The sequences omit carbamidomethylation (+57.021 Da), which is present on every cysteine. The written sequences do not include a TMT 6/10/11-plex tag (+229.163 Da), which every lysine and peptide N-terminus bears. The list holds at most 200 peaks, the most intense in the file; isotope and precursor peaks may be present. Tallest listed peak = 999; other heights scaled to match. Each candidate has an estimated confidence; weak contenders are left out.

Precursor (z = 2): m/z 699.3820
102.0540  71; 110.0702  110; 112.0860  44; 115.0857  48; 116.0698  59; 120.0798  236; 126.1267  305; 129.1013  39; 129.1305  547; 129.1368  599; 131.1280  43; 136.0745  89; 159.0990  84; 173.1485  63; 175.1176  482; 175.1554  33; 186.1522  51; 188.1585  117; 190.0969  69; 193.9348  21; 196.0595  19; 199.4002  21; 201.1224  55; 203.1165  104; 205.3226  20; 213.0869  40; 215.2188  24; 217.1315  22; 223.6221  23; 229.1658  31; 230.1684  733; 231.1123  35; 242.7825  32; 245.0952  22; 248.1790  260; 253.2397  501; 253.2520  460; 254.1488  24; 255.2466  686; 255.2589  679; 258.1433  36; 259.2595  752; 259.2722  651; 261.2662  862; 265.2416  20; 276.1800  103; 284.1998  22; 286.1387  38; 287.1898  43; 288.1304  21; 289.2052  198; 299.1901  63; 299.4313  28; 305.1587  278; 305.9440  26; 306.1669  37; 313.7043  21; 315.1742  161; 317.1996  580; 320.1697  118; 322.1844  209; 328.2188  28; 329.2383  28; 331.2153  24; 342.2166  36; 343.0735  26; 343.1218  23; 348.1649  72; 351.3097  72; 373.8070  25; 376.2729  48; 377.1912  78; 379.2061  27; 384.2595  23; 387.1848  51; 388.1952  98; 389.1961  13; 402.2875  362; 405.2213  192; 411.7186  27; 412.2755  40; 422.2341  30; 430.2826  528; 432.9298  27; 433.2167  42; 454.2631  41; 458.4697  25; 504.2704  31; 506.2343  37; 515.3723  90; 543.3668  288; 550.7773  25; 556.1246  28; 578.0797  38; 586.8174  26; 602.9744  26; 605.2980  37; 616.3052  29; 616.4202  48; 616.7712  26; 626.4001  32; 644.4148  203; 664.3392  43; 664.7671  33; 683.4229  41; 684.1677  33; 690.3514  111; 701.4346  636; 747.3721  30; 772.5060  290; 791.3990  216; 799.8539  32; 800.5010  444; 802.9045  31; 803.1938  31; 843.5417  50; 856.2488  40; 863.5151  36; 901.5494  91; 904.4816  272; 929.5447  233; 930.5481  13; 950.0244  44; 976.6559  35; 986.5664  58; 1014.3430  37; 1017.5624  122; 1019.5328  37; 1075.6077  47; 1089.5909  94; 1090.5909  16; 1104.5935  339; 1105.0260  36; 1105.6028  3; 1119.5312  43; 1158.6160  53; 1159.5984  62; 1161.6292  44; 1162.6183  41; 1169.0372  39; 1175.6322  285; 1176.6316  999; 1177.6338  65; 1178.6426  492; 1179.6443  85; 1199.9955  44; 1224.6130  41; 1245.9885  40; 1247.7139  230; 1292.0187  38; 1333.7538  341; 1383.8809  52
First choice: SIITGVEM(ox)FR [99%]
Modified residues: oxidation on M8
Calculated mass: 1396.7587 Da
Explained intensity: 42%
From protein: Elongation factor Tu, mitochondrial (MGAL_10B052720, A0A8B6EGY0)
Residues: 295-304
Precursor neutral mass: 1396.749 Da
Residues whose order the peaks leave open: none
Assignments: 102.0540 (imm. E); 112.0860 (imm. R-NH3); 120.0798 (imm. F); 126.1267 (reporter ion); 129.1305 (reporter ion); 129.1368 (reporter ion); 175.1176 (y1); 230.1684 (whole tag); 258.1433 (int. TGV); 286.1387 (int. GVE); 289.2052 (a1); 305.1587 (y2-NH3); 317.1996 (b1); 322.1844 (y2); 328.2188 (int. IIT); 387.1848 (int. TGVE); 402.2875 (a2); 405.2213 (y3-CH4SO); 412.2755 (b2-H2O); 430.2826 (b2); 515.3723 (a3); 543.3668 (b3); 616.4202 (a4); 626.4001 (b4-H2O); 644.4148 (b4); 683.4229 (b5-H2O); 690.3514 (y6-CH4SO); 701.4346 (b5); 772.5060 (a6); 791.3990 (y7-CH4SO); 800.5010 (b6); 901.5494 (a7); 904.4816 (y8-CH4SO); 929.5447 (b7); 930.5481 (b7+i); 1017.5624 (y9-CH4SO)

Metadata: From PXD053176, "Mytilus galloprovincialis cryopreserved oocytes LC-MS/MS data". The sample under study is from Mytilus galloprovincialis. The sample: material: oocytes; multiplexed conditions: seawater control, DMSO 1.5 M, ethylene glycol 1.5 M, each cryoprotectant with flash freezing or monitored slow freezing; fraction: 7. Digestion: trypsin. MS instrument: LTQ Orbitrap Elite.